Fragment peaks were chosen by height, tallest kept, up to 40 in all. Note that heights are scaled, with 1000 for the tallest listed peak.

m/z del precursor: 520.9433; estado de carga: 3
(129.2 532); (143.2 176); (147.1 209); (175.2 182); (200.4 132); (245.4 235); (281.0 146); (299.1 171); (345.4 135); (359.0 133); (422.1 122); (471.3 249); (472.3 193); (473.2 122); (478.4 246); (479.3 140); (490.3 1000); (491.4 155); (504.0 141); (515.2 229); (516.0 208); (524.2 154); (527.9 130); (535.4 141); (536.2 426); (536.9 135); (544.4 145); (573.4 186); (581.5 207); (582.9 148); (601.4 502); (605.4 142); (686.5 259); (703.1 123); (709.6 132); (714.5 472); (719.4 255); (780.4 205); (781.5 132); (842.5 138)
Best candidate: SRLDELKNDPAFR (confidence 0.99)
PTMs: none
Mass error: +1.6 ppm
Explained intensity: 43%
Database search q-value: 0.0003
Organism: Methylorubrum extorquens
Order not fixed by the main ion series: S1-E5, P10-F12
Peak annotations:
- 175.2: y1
- 490.3: y4
- 605.4: y5
- 719.4: y6
- 601.4: b5
- 714.5: b6
- 842.5: b7
- 422.1: b7^2+
- 536.2: b9^2+
- 573.4: a5
- 515.2: prec-H2O^3+
- 491.4: y4 M+1

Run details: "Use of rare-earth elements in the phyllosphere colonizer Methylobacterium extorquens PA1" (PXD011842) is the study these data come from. The sample material stems from Methylorubrum extorquens PA1. Sample details: strain: PA1; material: bacterial cells. Digest: trypsin. Fragmentation by HCD; spectra measured on Orbitrap Fusion. Fragment m/z values are accurate only to about 0.5.